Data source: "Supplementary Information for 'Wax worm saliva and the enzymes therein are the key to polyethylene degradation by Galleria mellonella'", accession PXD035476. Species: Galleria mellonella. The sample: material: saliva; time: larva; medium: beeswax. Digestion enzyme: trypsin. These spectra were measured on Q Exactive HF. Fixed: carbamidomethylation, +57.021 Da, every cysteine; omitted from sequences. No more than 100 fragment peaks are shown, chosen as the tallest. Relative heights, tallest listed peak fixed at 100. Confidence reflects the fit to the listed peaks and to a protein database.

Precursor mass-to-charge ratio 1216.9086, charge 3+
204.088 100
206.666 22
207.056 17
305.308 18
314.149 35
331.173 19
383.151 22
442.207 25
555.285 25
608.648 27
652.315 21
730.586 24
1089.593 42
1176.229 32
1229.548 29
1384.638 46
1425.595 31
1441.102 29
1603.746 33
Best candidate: unidentified
Observed mass: 3647.704 Da